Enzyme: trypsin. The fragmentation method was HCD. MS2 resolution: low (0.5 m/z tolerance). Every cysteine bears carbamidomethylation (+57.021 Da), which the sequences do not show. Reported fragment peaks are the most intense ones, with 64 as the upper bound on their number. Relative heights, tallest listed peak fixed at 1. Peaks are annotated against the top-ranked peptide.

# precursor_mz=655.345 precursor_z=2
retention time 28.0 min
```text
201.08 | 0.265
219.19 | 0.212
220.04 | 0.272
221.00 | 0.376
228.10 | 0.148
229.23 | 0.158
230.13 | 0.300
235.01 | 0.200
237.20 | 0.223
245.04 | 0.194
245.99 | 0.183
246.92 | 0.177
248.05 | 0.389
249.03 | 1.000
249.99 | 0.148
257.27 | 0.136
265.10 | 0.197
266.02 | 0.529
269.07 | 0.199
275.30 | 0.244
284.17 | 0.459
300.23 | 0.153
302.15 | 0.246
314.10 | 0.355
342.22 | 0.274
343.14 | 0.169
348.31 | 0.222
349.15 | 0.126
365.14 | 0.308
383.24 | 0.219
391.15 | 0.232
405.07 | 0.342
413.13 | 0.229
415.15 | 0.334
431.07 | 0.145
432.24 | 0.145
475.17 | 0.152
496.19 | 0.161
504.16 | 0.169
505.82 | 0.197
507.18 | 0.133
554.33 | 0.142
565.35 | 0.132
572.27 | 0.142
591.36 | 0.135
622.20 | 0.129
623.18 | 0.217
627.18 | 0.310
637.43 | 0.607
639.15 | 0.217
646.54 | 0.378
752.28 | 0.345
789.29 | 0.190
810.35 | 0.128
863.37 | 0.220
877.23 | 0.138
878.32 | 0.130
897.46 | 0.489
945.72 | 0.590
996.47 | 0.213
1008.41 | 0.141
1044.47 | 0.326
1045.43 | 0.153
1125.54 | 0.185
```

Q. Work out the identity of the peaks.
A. [(284.17, "y2+"), (415.15, "y3+"), (789.29, "y7+"), (1044.47, "y10+"), (591.36, "y11++"), (266.02, "b2+"), (365.14, "b3+"), (496.19, "y4-H2O+"), (248.05, "b2-H2O+"), (249.03, "b2-NH3+"), (405.07, "b4-NH3+"), (504.16, "b5-NH3+"), (1008.41, "b10-H2O+"), (646.54, "p-H2O++"), (1045.43, "y10+ 13C")]

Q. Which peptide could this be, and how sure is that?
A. QHVGVFAGVMHK
Probability correct: 99%